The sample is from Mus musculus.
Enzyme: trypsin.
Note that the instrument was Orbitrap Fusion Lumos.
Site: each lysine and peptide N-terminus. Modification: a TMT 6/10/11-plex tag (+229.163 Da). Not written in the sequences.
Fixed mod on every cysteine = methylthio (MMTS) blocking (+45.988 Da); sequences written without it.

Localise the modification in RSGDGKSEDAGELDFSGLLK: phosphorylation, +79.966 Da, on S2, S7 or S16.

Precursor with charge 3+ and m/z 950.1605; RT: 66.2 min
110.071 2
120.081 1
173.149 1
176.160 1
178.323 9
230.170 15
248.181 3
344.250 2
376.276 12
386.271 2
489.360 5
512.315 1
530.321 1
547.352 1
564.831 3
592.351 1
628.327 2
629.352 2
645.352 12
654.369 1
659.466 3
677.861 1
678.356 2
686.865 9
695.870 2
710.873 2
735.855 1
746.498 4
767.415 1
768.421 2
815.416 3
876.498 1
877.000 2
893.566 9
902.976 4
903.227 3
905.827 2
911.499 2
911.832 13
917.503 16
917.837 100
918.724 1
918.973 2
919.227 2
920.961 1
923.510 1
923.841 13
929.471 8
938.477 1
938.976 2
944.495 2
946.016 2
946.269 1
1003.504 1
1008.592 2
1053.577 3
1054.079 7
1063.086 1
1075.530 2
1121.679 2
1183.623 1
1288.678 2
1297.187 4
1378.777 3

The site is S7, and the peptide is written RSGDGKS[+79.9663]EDAGELDFSGLLK. On the basis of b3 at 530.321 and b4 at 645.352, the site that fits is S7, not S2. A modification at S7 accounts for y5 at 746.498, y6 at 893.566 and y11 at 1378.777, whereas one at S16 does not.

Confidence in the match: very strong
Annotation: imm. F 120.081 | tag ion 230.170 | y1 376.276 | b1 386.271 | y2 489.360 | b3-H2O 512.315 | b3 530.321 | b7-H3PO4(2+) 564.831 | b4-NH3 628.327 | b8-H3PO4(2+) 629.352 | b4 645.352 | y10(2+) 654.369 | y4 659.466 | b9-H3PO4(2+) 686.865 | b9(2+) 735.855 | y5 746.498 | b12-H3PO4(2+) 815.416 | y6 893.566 | prec-H3PO4(3+) 917.503 | b14-H3PO4(2+) 929.471 | prec-NH3(3+) 944.495 | y7 1008.592 | y16-H3PO4(2+) 1053.577 | y16-H3PO4(2+) 13C 1054.079 | y8 1121.679 | y11 1378.777